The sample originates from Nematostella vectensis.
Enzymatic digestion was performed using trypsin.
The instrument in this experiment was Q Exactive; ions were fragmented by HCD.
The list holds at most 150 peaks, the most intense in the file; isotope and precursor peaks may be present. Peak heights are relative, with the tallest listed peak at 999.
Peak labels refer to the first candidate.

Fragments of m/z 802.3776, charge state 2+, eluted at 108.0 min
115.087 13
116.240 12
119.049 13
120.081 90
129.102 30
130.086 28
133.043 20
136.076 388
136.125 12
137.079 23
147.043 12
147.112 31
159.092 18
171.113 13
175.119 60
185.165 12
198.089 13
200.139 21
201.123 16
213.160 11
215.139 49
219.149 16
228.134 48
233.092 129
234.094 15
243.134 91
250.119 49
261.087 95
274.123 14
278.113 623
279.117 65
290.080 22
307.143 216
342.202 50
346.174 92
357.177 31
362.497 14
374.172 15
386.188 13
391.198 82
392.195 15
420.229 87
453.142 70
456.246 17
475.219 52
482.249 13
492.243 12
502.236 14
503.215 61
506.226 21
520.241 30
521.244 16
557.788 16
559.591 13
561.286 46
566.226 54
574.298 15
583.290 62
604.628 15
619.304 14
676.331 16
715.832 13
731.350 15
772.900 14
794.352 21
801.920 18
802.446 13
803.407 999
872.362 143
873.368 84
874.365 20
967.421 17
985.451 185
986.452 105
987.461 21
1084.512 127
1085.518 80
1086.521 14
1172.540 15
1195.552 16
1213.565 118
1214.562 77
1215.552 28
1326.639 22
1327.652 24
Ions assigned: 147.112 -> y1 +K, 307.143 -> y2 +C(+57.02), 420.229 -> y3 +I, 583.290 -> y4 +Y, 872.362 -> y6 +C(+57.02)E, 985.451 -> y7 +I, 1084.512 -> y8 +V, 1213.565 -> y9 +E, 1326.639 -> y10 +I, 278.113 -> b2 +YN, 391.198 -> b3 +I, 520.241 -> b4 +E, 619.304 -> b5 +V, 129.102 -> y1-H2O, 130.086 -> y1-NH3, 967.421 -> y7-H2O, 1195.552 -> y9-H2O, 261.087 -> b2-NH3, 374.172 -> b3-NH3, 502.236 -> b4-H2O, 503.215 -> b4-NH3, 250.119 -> a2, 492.243 -> a4, 185.165 -> VI-CO internal, 200.139 -> NI-CO internal, 213.160 -> VI internal, 215.139 -> IE-CO internal, 228.134 -> NI internal, 243.134 -> IE internal, 274.123 -> IC(+57.02) internal, 290.080 -> C(+57.02)E internal, 342.202 -> IEV internal, 357.177 -> NIE internal, 453.142 -> C(+57.02)EY internal, 456.246 -> NIEV internal, 566.226 -> IC(+57.02)EY internal, 133.043 -> immonium C(cam), 136.076 -> immonium Y, 137.079 -> immonium Y isotope, 279.117 -> b2 isotope, 521.244 -> b4 isotope, 873.368 -> y6 isotope, 874.365 -> y6 2nd isotope, 986.452 -> y7 isotope, 987.461 -> y7 2nd isotope, 1085.518 -> y8 isotope, 1086.521 -> y8 2nd isotope, 1214.562 -> y9 isotope, 1327.652 -> y10 isotope
Peptide call: YNIEVIC(+57.02)EYIC(+57.02)K
Estimated confidence: 99%
Elemental formula: C71H110N16O22S2
Monoisotopic mass: 1602.7422 Da
Cleavages seen: 9 of 11
Source protein: protein-synthesizing GTPase (NEMVEDRAFT_v1g187927, A7SBR9)
Location: 227-238
Order not shown by the fragments: Y1-N2, C7-E8